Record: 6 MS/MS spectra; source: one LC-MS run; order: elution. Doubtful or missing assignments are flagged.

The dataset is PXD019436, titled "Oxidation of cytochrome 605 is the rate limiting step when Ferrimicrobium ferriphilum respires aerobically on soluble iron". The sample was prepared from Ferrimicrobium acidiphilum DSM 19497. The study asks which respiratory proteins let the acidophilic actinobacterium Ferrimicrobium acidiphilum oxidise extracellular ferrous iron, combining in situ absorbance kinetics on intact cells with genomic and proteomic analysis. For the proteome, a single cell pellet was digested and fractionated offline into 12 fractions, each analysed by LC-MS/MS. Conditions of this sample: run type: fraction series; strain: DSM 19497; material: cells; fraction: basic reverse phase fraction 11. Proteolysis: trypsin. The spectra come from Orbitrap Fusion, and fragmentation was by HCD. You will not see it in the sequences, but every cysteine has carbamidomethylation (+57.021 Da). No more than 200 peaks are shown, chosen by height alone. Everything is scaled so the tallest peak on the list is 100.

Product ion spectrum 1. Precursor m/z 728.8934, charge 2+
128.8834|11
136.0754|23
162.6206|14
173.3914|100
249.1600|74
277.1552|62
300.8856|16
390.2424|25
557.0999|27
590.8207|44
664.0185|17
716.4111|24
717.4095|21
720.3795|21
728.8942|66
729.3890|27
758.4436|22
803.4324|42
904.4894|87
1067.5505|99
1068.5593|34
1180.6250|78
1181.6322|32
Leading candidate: YILYTSGTTGRPK, strong, 90%
PTMs: none; Formula: C66H105N17O20; Intensity explained: 76%; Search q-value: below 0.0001; Measured neutral mass: 1455.772 Da; Peptide ends: one end was not made by the enzyme
Labelled peaks:
1067.55,y10
904.49,y9
1180.63,y11
249.16,a2
728.89,parent(2+)
277.16,b2
590.82,y11(2+)
803.43,y8
1068.56,y10 iso1
1181.63,y11 iso1
390.24,b3
716.41,y7
136.08,immonium Y
717.41,y7 iso1
720.38,parent-NH3(2+)

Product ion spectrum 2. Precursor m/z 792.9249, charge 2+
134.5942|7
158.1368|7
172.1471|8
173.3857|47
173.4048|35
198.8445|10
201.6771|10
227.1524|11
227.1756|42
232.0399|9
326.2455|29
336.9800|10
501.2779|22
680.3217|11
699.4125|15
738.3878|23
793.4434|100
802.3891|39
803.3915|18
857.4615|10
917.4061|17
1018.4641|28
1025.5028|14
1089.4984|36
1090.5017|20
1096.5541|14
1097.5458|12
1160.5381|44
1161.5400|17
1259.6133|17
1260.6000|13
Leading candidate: ILVVAATDGPM[+15.9949]PQTR, strong, 90% or ILVVAATDGP[+15.9949]MPQTR, very weak, 5%
PTMs: oxidation on M11; Formula: C68H117N19O22S; Intensity explained: 53%; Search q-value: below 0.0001; Measured neutral mass: 1583.835 Da; Peptide ends: one end was not made by the enzyme
Labelled peaks (best match):
1160.54,y11
227.18,b2
802.39,y7
1089.50,y10
326.25,b3
1018.46,y9
738.39,y7-CH4SO
501.28,y4
1090.50,y10 iso1
803.39,y7 iso1
1161.54,y11 iso1
917.41,y8
1259.61,y12
1025.50,y10-CH4SO

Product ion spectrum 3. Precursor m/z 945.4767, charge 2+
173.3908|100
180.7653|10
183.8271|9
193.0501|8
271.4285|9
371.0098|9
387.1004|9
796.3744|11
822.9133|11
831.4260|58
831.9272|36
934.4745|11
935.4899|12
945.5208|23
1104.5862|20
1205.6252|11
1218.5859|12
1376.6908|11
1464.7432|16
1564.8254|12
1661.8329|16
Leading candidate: VEPTSGNTGIALAMVCAAK, strong, 90%
PTMs: only the fixed ones; Formula: C79H136N22O27S2; Intensity explained: 42%; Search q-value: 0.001; Measured neutral mass: 1888.939 Da; Peptide ends: one end was not made by the enzyme
Labelled peaks:
831.43,y17(2+)
831.93,y17(2+) iso1
1104.59,y11
1661.83,y17
934.47,y9
1376.69,y14
822.91,y17-NH3(2+)
1205.63,y12

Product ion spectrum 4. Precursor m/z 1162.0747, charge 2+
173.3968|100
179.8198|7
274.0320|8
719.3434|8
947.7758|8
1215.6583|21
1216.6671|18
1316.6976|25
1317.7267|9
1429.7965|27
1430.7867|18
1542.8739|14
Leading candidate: AMMQ[+0.9840]DMAILTGGQVISEEVGLK at M+1, weak, 60%
Measured neutral mass: 2322.135 Da (M+1 peak)
Labelled peaks:
1429.80,y14
1316.70,y13
1215.66,y12
1216.67,y12 iso1
1542.87,y15

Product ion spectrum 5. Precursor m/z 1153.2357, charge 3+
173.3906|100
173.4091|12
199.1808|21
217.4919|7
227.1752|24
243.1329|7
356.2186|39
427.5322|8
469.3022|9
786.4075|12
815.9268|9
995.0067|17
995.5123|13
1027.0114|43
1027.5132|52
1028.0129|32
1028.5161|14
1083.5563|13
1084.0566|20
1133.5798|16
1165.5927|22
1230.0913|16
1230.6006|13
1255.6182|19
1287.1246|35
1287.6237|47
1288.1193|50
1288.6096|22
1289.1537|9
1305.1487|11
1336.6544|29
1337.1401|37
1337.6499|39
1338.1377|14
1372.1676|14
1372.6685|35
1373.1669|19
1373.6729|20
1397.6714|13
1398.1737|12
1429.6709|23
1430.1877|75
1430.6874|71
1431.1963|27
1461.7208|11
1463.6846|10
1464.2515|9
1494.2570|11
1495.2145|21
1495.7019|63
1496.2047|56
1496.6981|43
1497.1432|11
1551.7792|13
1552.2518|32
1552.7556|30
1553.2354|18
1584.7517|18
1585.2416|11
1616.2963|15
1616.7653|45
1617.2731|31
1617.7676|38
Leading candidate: IIELMDAVDEYIPEPDRPLDRPFLM[+15.9949]PIED, moderate, 80%
Measured neutral mass: 3456.685 Da
Labelled peaks:
1027.51,y17(2+) iso1
1288.12,y21(2+) iso2
1287.62,y21(2+) iso1
1027.01,y17(2+)
356.22,b3
1287.12,y21(2+)
1372.67,y23(2+) iso1
1028.01,y17(2+) iso2
1336.65,y22(2+)
227.18,b2
1429.67,y24(2+)
1495.21,y25(2+)
199.18,a2
1373.67,y23(2+) iso3
1084.06,y18(2+) iso1
1373.17,y23(2+) iso2
995.01,y17-CH4SO(2+)
1133.58,y9
1616.30,y27(2+)
1372.17,y23(2+)
1028.52,y17(2+) iso3
995.51,y17-CH4SO(2+) iso1
1083.56,y18(2+)
1551.78,y26(2+)
786.41,b7
469.30,b4

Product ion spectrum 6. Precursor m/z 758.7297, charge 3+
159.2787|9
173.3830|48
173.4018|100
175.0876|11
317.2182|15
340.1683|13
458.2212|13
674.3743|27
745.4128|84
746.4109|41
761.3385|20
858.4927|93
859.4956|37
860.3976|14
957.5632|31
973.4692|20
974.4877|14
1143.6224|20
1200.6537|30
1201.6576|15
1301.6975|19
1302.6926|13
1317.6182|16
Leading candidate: AMLQDMAVLTGGQ[+0.9840]VIAEEVGLK, strong, 85%
PTMs: deamidation on Q13; Formula: C98H168N24O33S2; Intensity explained: 72%; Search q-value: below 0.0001; Measured neutral mass: 2273.167 Da
Labelled peaks:
858.49,y8
745.41,y7
746.41,y7 iso1
859.50,y8 iso1
957.56,y9
1200.65,y12
674.37,y6
973.47,b9
1143.62,y11
761.34,b7
1301.70,y13
1317.62,b13
317.22,y3
1201.66,y12 iso1
860.40,b8
1302.69,y13 iso1
175.09,a2